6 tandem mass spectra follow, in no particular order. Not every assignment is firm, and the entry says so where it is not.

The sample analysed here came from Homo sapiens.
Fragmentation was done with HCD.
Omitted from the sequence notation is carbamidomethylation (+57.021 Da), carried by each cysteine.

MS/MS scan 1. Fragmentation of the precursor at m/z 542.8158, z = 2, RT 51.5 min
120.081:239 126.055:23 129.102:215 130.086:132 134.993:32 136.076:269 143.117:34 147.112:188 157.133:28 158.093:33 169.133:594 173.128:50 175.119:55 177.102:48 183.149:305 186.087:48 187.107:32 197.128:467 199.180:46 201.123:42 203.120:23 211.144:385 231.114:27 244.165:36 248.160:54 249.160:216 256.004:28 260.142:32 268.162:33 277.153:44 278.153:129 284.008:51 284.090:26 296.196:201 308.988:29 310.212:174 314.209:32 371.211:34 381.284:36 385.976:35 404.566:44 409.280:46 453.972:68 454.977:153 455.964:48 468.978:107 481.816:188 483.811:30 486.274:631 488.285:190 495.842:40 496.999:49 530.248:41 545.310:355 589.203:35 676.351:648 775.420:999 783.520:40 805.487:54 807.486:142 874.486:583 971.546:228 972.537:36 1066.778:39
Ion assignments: 129.102 = y1-H2O; 130.086 = y1-NH3; 147.112 = y1; 169.133 = int PV-CO; 183.149 = a2; 197.128 = int PV; 203.120 = int VM-CO; 211.144 = b2; 231.114 = int VM; 260.142 = y2-H2O; 278.153 = y2; 296.196 = int PVV; 310.212 = b3; 381.284 = a4; 409.280 = b4; 486.274 = y9++; 488.285 = y4; 545.310 = y5; 676.351 = y6; 775.420 = y7; 807.486 = b8; 874.486 = y8; 971.546 = y9
ID: LPVVMGPLMK
Assignment confidence: 99%
Mods: none
Calculated monoisotopic mass: 1083.6184 Da
Residues whose order the peaks leave open: P7-L8

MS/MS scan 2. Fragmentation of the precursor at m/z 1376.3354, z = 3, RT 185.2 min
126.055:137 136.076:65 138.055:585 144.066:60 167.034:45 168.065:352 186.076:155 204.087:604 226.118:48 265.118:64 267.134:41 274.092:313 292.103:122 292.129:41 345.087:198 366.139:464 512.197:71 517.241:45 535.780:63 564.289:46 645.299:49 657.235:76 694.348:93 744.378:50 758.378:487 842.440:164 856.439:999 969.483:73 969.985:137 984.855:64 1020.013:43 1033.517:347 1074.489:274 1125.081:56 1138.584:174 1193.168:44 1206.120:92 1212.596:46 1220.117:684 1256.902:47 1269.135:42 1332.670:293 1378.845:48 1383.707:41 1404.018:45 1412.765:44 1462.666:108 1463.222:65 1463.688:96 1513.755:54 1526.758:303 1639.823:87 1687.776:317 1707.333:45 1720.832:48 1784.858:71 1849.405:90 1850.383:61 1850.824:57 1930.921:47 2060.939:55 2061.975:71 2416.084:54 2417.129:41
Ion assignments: 136.076 = imm Y; 226.118 = int QP; 265.118 = int YT; 267.134 = y2; 292.129 = int YQ; 517.241 = int QPYQ; 535.780 = b9++; 564.289 = b10++; 645.299 = int PQYQQ; 694.348 = b12++; 758.378 = b13++; 856.439 = b15++; 969.483 = b17++; 969.985 = b17++ M+1; 1033.517 = b18++; 1074.489 = y8; 1138.584 = b20++; 1220.117 = b21++; 1332.670 = b23++; 1462.666 = y11; 1526.758 = b26++; 1687.776 = y13; 1720.832 = b29++; 1850.824 = y14
ID: RIGRFGYGYGPYQPVPEQPLYPQPYQPQYQQYTF isolated at M+1
Assignment confidence: 90%
Mods: none
Calculated monoisotopic mass: 4124.9850 Da
Residues whose order the peaks leave open: R1-Y9, P11-Y12, P14-V15, P16-E17, P19-L20, P22-Q23, P24-Q26, P27-Y29, Q30-Y32, T33-F34

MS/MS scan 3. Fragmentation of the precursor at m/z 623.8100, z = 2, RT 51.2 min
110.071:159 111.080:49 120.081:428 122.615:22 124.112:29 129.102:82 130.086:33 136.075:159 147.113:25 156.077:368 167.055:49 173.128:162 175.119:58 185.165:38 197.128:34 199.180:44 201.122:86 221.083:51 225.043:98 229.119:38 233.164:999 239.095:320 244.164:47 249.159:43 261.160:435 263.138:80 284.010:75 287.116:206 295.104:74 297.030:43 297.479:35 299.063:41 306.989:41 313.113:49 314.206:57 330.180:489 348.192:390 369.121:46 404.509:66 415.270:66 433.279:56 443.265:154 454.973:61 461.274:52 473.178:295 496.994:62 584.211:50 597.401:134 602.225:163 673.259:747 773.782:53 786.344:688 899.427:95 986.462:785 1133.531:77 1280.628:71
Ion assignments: 110.071 = imm H; 120.081 = imm F; 156.077 = y1; 173.128 = int SI-CO; 201.122 = int SI; 233.164 = a2; 261.160 = b2; 287.116 = y2; 314.206 = int SII; 330.180 = b3-H2O; 348.192 = b3; 433.279 = a4; 443.265 = b4-H2O; 461.274 = b4; 473.178 = y4; 584.211 = y5-H2O; 602.225 = y5; 673.259 = y6; 786.344 = y7; 899.427 = y8; 986.462 = y9; 1133.531 = y10
ID: IFSIIAEGEMH
Assignment confidence: 99%
Mods: none
Calculated monoisotopic mass: 1245.6064 Da
Residues whose order the peaks leave open: G8-E9

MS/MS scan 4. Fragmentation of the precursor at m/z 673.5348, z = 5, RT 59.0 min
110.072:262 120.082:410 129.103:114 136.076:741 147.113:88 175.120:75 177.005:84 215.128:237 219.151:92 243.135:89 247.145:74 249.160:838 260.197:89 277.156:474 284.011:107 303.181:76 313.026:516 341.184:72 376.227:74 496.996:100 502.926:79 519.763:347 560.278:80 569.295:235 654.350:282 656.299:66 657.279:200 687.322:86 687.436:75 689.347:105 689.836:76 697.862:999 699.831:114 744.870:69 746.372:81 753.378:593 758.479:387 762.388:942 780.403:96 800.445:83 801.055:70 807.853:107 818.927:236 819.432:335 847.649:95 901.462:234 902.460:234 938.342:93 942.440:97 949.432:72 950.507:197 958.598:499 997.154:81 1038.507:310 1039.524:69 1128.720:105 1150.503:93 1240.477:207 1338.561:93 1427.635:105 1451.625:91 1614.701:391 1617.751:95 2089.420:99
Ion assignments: 110.072 = imm H; 120.082 = imm F; 129.103 = y1-H2O; 136.076 = imm Y; 147.113 = y1; 219.151 = int VF-CO; 243.135 = int LE; 247.145 = int VF; 249.160 = a2; 260.197 = y2; 277.156 = b2; 376.227 = b3; 519.763 = y8++; 569.295 = y9++; 654.350 = y11++; 657.279 = b10++; 689.347 = y12-NH3++; 697.862 = y12++; 753.378 = y13-H2O++; 762.388 = y13++; 807.853 = b13++; 818.927 = y14++; 819.432 = y14++ M+1; 901.462 = y7; 902.460 = y7 M+1; 1038.507 = y8; 1614.701 = b13
ID: YLVFEYMDHDLMGLLESGLVHFNENHIK
Assignment confidence: 90%
Mods: none
Calculated monoisotopic mass: 3362.6104 Da
Residues whose order the peaks leave open: Y1-L2, F4-D10, L11-G13, G18-L19, F22-H26

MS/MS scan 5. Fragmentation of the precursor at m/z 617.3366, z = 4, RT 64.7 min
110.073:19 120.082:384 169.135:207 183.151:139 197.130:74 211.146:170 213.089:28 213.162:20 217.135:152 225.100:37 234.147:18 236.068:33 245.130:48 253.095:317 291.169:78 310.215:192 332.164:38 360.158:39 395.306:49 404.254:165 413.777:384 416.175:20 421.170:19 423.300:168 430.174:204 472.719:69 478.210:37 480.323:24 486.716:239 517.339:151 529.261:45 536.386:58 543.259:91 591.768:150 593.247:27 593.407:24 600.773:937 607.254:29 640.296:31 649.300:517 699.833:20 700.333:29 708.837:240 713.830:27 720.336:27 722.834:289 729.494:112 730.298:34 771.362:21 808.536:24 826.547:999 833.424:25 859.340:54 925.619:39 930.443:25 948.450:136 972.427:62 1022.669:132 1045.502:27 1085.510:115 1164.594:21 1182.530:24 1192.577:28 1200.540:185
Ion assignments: 110.073 = imm H; 120.082 = imm F; 169.135 = int PV-CO; 183.151 = int PL-CO; 197.130 = int PV; 211.146 = int PL; 213.089 = int PD; 213.162 = int LV; 217.135 = int PF-CO; 225.100 = int DH-CO; 234.147 = y2; 245.130 = int PF; 253.095 = int DH; 291.169 = y3; 310.215 = int VPL; 360.158 = int DPF; 404.254 = y4; 413.777 = y8++; 423.300 = int PLVI; 517.339 = y5; 536.386 = int PLVII; 593.407 = int PLVIIG; 729.494 = y7; 808.536 = y8-H2O; 826.547 = y8; 925.619 = y9; 1022.669 = y10
ID: KDHPDHELIDPFPVPLVIIGSK
Assignment confidence: 90%
Mods: none
Calculated monoisotopic mass: 2465.3318 Da
Residues whose order the peaks leave open: K1-F12, L16-V17, S21-K22

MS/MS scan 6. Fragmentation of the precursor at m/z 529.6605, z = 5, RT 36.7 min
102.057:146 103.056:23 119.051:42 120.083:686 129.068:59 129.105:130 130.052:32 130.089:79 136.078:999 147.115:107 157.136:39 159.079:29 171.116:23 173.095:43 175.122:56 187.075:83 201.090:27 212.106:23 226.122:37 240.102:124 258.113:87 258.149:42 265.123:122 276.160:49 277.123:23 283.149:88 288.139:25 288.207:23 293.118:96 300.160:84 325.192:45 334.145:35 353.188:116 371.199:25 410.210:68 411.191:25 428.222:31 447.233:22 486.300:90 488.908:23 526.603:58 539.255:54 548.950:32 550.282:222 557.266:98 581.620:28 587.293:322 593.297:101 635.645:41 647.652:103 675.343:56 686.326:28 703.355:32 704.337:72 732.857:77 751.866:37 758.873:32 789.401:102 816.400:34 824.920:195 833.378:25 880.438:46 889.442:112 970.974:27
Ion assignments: 102.057 = a1; 120.083 = imm F; 136.078 = imm Y; 159.079 = int GE-CO; 171.116 = int LG; 173.095 = int EA-CO; 187.075 = int GE; 201.090 = int EA; 240.102 = b2-H2O; 258.113 = b2; 265.123 = int YE-CO; 277.123 = int EF; 293.118 = int YE; 300.160 = int LGE; 334.145 = int GEF; 353.188 = b3-H2O; 371.199 = b3; 410.210 = b4-H2O; 411.191 = b4-NH3; 428.222 = b4; 447.233 = int LGEF; 539.255 = b5-H2O; 557.266 = b5; 686.326 = b6-H2O; 704.337 = b6
ID: EQLGEFYEALDCLRIPKSDVVY
Assignment confidence: 60%